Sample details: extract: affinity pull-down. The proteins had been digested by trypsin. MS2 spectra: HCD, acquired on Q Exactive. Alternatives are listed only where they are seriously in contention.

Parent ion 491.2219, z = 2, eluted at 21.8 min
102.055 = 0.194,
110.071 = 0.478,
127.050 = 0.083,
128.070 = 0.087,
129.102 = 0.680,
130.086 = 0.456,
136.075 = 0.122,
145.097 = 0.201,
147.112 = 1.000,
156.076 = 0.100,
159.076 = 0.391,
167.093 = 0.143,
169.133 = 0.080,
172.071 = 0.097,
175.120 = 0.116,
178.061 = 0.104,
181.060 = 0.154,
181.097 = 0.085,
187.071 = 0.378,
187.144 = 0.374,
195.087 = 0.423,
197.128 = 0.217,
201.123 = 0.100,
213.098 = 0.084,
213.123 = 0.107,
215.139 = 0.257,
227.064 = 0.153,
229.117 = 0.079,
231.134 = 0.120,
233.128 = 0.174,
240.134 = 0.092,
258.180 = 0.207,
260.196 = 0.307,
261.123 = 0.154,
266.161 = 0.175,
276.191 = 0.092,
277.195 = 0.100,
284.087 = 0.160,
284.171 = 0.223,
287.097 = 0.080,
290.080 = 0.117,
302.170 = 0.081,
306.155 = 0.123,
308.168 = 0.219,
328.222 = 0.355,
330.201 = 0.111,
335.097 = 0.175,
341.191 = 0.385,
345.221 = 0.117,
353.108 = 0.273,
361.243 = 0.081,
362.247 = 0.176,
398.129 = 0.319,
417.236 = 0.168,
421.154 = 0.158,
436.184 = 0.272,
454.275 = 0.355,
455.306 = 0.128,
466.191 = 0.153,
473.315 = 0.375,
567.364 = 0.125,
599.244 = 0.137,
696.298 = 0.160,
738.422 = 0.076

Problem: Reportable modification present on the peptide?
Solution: The answer is yes: carbamidomethylation on C6.

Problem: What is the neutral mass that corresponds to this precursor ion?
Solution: From (m/z − 1.00728) × 2 we get 980.429 Da.

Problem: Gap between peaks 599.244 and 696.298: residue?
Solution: Spacing 97.054 -> proline (P), residue mass 97.053.

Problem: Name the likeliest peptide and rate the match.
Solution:
1) DAVPYC[+57.0215]EK [very strong]

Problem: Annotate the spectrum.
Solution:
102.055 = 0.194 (imm. E),
110.071 = 0.478 (?),
127.050 = 0.083 (?),
128.070 = 0.087 (?),
129.102 = 0.680 (y1-H2O),
130.086 = 0.456 (y1-NH3),
136.075 = 0.122 (imm. Y),
145.097 = 0.201 (?),
147.112 = 1.000 (y1),
156.076 = 0.100 (?),
159.076 = 0.391 (a2),
167.093 = 0.143 (?),
169.133 = 0.080 (?),
172.071 = 0.097 (?),
175.120 = 0.116 (?),
178.061 = 0.104 (?),
181.060 = 0.154 (?),
181.097 = 0.085 (?),
187.071 = 0.378 (b2),
187.144 = 0.374 (?),
195.087 = 0.423 (?),
197.128 = 0.217 (?),
201.123 = 0.100 (?),
213.098 = 0.084 (?),
213.123 = 0.107 (?),
215.139 = 0.257 (?),
227.064 = 0.153 (?),
229.117 = 0.079 (?),
231.134 = 0.120 (?),
233.128 = 0.174 (?),
240.134 = 0.092 (?),
258.180 = 0.207 (?),
260.196 = 0.307 (?),
261.123 = 0.154 (?),
266.161 = 0.175 (?),
276.191 = 0.092 (?),
277.195 = 0.100 (?),
284.087 = 0.160 (?),
284.171 = 0.223 (?),
287.097 = 0.080 (?),
290.080 = 0.117 (?),
302.170 = 0.081 (?),
306.155 = 0.123 (?),
308.168 = 0.219 (?),
328.222 = 0.355 (?),
330.201 = 0.111 (?),
335.097 = 0.175 (?),
341.191 = 0.385 (?),
345.221 = 0.117 (?),
353.108 = 0.273 (?),
361.243 = 0.081 (?),
362.247 = 0.176 (?),
398.129 = 0.319 (?),
417.236 = 0.168 (?),
421.154 = 0.158 (internal PYC[+57.0215]),
436.184 = 0.272 (y3),
454.275 = 0.355 (?),
455.306 = 0.128 (?),
466.191 = 0.153 (?),
473.315 = 0.375 (?),
567.364 = 0.125 (?),
599.244 = 0.137 (y4),
696.298 = 0.160 (y5),
738.422 = 0.076 (?)